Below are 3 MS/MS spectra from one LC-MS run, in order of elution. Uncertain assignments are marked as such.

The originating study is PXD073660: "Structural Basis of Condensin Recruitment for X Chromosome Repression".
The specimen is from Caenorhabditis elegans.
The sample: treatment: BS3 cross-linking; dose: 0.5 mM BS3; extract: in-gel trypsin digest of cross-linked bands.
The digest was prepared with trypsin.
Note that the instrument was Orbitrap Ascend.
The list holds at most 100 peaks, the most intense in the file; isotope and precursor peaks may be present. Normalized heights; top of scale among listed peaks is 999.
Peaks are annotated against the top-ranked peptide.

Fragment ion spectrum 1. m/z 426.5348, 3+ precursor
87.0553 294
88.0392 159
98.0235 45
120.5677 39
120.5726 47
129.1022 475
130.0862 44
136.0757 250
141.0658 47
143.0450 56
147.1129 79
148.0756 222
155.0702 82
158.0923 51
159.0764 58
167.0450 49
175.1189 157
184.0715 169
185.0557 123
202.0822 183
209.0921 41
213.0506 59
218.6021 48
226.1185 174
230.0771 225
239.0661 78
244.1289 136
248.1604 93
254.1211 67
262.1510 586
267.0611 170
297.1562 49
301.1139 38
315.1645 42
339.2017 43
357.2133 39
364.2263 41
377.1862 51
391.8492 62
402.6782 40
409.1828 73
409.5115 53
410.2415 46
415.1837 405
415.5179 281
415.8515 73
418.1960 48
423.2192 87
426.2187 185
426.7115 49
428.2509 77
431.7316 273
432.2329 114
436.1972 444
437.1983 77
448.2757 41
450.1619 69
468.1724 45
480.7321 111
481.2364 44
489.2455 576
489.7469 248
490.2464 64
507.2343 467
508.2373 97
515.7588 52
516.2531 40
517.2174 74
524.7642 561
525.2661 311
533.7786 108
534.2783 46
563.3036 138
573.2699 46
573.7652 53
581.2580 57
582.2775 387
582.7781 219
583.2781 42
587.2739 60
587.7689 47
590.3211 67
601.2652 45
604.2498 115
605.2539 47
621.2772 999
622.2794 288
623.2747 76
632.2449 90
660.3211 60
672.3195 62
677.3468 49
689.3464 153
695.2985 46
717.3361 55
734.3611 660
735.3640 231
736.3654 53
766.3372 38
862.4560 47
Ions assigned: no ion series assigned
Best candidate: unidentified

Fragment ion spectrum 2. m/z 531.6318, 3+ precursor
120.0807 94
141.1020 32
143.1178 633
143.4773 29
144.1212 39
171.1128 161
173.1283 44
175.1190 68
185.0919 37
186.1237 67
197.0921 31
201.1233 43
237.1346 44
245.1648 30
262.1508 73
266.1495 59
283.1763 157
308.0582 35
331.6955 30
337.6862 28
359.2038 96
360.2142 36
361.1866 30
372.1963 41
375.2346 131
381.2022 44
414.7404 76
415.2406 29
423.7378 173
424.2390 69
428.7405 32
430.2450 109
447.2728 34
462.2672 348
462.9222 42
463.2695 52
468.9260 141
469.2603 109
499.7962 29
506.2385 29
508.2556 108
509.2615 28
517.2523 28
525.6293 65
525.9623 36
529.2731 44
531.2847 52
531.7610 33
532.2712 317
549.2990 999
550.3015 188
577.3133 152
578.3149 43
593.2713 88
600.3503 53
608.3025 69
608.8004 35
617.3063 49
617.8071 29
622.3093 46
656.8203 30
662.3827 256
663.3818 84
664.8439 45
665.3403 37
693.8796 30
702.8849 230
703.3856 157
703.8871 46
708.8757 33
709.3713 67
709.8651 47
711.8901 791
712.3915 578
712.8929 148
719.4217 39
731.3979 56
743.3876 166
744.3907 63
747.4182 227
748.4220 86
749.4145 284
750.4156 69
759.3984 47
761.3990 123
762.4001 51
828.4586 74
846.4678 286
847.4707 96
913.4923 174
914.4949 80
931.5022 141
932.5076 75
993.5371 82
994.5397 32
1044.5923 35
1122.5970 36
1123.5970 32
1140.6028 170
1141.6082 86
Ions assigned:
  175.1190 y1
  262.1508 y2
  375.2346 y3
  462.2672 y4
  549.2990 y5
  662.3827 y6
  331.6955 y6++
  749.4145 y7
  846.4678 y8
  423.7378 y8++
  993.5371 y9
  1140.6028 y10
  711.8901 y12++
  171.1128 b2
  600.3503 b5
  747.4182 b6
  931.5022 b8
  1044.5923 b9
  266.1495 y5-H2O++
  731.3979 y7-H2O
  828.4586 y8-H2O
  1122.5970 y10-H2O
  702.8849 y12-H2O++
  913.4923 b8-H2O
  143.1178 a2
  719.4217 a6
  525.6293 precursor-H2O+++
  173.1283 int(SL-CO)
  185.0919 int(PS)
  201.1233 int(SL)
  283.1763 int(PK[Carbamidomethyl])
  430.2450 int(PK[Carbamidomethyl]F)
  577.3133 int(PK[Carbamidomethyl]FF)
  761.3990 int(PK[Carbamidomethyl]FFPS)
  120.0807 imm F
  144.1212 a2 13C
  424.2390 y8++ 13C
  463.2695 y4 13C
  525.9623 precursor-H2O+++ 13C
  550.3015 y5 13C
  578.3149 int(PK[Carbamidomethyl]FF) 13C
  663.3818 y6 13C
  703.3856 y12-H2O++ 13C
  703.8871 y12-H2O++ 13C2
  712.3915 y12++ 13C
  712.8929 y12++ 13C2
  748.4220 b6 13C
  750.4156 y7 13C
  762.4001 int(PK[Carbamidomethyl]FFPS) 13C
  847.4707 y8 13C
  914.4949 b8-H2O 13C
  932.5076 b8 13C
  994.5397 y9 13C
  1123.5970 y10-H2O 13C
  1141.6082 y10 13C
Best candidate: GIPK[Carbamidomethyl]FFPSLSSLSR, fair, 75%

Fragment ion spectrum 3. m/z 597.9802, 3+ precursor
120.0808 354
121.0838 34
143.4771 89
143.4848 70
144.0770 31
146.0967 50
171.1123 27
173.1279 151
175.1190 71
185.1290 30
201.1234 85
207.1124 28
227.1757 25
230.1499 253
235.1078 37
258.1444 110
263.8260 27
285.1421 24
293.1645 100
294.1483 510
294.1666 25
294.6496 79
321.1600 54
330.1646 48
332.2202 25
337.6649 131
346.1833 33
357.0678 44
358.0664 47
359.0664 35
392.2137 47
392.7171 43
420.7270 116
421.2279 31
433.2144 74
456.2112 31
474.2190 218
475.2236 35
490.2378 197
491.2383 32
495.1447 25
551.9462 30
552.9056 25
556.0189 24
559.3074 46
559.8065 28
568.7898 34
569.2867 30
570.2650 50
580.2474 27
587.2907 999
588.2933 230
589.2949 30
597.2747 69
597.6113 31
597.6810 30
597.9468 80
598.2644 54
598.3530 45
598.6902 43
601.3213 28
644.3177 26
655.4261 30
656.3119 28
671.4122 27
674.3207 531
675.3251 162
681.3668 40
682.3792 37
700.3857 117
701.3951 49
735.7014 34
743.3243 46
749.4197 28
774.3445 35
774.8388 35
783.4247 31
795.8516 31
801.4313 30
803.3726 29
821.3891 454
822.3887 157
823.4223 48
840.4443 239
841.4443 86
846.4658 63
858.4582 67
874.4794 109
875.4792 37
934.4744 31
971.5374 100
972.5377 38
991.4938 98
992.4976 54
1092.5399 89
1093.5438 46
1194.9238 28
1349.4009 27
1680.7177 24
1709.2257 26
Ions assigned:
  175.1190 y1
  346.1833 y3
  433.2144 y4
  490.2378 y5
  587.2907 y6
  294.1483 y6++
  674.3207 y7
  337.6649 y7++
  821.3891 y8
  934.4744 y9
  991.4938 y10
  1092.5399 y11
  258.1444 b2
  474.2190 b4
  700.3857 b6
  801.4313 b7
  858.4582 b8
  971.5374 b9
  570.2650 y6-NH3
  285.1421 y6-H2O++
  656.3119 y7-H2O
  803.3726 y8-H2O
  456.2112 b4-H2O
  682.3792 b6-H2O
  783.4247 b7-H2O
  840.4443 b8-H2O
  230.1499 a2
  171.1123 int(GL)
  207.1124 int(FS-CO)
  227.1757 int(IL)
  235.1078 int(FS)
  330.1646 int(ITD)
  120.0808 imm F
  121.0838 imm F 13C
  294.6496 y6++ 13C
  475.2236 b4 13C
  491.2383 y5 13C
  588.2933 y6 13C
  589.2949 y6 13C2
  675.3251 y7 13C
  701.3951 b6 13C
  822.3887 y8 13C
  841.4443 b8-H2O 13C
  972.5377 b9 13C
  992.4976 y10 13C
  1093.5438 y11 13C
Best candidate: [Carbamidomethyl]-SITDILTGLFSPGSGNR, tentative, 55%; SITD[Carbamidomethyl]ILTGLFSPGSGNR, speculative, 15%